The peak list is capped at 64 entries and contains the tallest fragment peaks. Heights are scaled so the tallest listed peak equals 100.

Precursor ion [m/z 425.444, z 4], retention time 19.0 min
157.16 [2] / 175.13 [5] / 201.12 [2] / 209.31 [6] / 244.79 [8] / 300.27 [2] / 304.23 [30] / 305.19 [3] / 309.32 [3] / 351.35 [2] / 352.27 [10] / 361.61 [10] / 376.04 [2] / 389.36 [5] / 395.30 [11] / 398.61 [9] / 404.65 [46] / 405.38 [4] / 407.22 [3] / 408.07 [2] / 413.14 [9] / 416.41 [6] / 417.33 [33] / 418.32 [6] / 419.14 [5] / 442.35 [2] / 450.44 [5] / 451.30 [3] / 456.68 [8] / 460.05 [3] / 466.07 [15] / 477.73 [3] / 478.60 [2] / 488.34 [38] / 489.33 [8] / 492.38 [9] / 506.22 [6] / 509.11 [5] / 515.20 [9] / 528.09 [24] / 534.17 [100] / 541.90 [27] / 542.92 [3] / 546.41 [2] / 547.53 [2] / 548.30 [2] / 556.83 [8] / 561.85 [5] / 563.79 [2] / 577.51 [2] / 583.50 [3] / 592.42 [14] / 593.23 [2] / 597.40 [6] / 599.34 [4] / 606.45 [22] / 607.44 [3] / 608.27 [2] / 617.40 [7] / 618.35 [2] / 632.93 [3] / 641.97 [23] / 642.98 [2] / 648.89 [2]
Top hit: RDDTDIYWC[Carbamidomethyl]GIER (prob. 75%); alternatively another sequence or form (prob. 25%)
Assignments: 175.13 -> y1 | 244.79 -> b4 2+ | 304.23 -> y2 | 417.33 -> y3 | 418.32 -> y3 13C | 488.34 -> b4 | 489.33 -> b4 13C | 492.38 -> y7 2+ | 606.45 -> y9 2+ | 641.97 -> b10 2+

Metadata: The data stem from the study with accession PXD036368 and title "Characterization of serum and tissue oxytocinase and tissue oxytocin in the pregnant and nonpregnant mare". Source organism: Equus caballus. Digestion enzyme: trypsin. Tandem mass spectra were obtained on Orbitrap Fusion. MS2 resolution: low (0.5 m/z tolerance).